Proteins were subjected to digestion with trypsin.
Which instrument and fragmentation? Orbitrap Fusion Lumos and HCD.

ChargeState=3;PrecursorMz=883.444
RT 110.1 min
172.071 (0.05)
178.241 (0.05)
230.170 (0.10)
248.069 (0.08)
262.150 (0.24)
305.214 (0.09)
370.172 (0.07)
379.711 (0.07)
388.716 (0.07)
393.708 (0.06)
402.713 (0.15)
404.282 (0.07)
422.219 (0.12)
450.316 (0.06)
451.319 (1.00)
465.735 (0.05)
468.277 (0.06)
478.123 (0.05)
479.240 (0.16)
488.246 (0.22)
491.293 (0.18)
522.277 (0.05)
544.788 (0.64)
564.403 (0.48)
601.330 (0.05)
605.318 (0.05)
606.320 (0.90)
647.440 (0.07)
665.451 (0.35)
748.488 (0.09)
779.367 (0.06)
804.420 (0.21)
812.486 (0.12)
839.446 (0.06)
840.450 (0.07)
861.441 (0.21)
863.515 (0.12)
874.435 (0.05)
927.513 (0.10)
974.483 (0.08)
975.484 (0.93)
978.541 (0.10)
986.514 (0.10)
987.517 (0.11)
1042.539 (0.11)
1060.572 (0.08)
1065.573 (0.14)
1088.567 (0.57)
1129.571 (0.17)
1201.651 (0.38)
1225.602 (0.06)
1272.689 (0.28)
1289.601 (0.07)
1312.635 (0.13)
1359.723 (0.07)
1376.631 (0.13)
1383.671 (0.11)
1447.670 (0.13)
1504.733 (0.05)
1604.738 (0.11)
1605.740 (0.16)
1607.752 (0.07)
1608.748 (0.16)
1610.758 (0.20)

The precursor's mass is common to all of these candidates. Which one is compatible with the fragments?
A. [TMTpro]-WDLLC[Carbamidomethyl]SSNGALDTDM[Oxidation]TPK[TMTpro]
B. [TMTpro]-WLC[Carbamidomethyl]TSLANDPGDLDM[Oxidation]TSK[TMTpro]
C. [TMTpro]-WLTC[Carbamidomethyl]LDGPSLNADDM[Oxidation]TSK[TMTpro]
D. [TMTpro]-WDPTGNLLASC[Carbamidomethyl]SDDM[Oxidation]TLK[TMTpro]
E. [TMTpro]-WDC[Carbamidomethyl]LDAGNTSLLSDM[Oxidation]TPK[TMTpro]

Answer: D
Series b and y, matched ions: 3 for A, 4 for B, 3 for C, 19 for D and 3 for E.

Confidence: almost certain
Peak identities: 451.319 -> y1+ | 975.484 -> b6+ | 606.320 -> b2+ | 1088.567 -> b7+ | 564.403 -> y2+ | 1201.651 -> b8+ | 665.451 -> y3+ | 1272.689 -> b9+ | 804.420 -> b4+ | 861.441 -> b5+ | 491.293 -> b1+ | 1129.571 -> y7+ | 1065.573 -> y7-CH4SO+ | 1312.635 -> y9-CH4SO+ | 1447.670 -> y10+ | 1376.631 -> y9+ | 812.486 -> y4+ | 863.515 -> y5-CH4SO+ | 1383.671 -> y10-CH4SO+ | 1042.539 -> y6+ | 978.541 -> y6-CH4SO+ | 927.513 -> y5+ | 748.488 -> y4-CH4SO+ | 305.214 -> whole tag | 1060.572 -> a7+ | 248.069 -> internal SC[Carbamidomethyl] | 647.440 -> y3-H2O+ | 1359.723 -> b10+ | 370.172 -> internal PTGN | 1289.601 -> y8+ | 1225.602 -> y8-CH4SO+ | 172.071 -> internal GN | 478.123 -> internal C[Carbamidomethyl]SDD